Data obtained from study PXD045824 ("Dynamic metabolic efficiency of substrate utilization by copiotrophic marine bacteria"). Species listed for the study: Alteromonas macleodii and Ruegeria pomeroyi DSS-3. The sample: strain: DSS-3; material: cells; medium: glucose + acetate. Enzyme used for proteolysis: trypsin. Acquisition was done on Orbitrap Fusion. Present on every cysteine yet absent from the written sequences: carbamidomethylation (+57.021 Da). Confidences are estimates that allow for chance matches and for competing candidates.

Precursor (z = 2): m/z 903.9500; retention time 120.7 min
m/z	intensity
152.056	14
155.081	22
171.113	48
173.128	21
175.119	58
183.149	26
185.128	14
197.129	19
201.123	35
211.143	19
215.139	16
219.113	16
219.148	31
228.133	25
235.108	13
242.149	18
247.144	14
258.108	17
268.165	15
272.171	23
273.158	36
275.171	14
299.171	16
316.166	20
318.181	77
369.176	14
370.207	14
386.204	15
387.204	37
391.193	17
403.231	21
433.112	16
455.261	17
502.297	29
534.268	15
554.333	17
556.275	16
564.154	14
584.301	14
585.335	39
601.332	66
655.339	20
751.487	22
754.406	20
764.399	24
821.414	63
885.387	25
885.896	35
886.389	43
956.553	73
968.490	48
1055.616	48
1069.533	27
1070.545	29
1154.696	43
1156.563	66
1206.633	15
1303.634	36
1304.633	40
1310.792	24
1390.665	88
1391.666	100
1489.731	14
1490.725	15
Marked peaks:
y1 175.12
y3 391.19
y5 601.33
y6 764.40
y7 821.41
y8 968.49
y9 1069.53
y10 1156.56
y12 1390.67
y13 1489.73
b2 171.11
b3 318.18
b12 1303.63
y5-NH3 584.30
y9 isotope 1070.55
b12 isotope 1304.63
y12 isotope 1391.67
y13 isotope 1490.73
Interpretation: VAFVSFSTFGYPISER (0.90)
Modified residues: none | Calculated mass: 1805.8988 Da | Error: -7.4 ppm | Bonds covered: 12 of 15 | Residues whose order the peaks leave open: V1-A2, S5-F6, S14-E15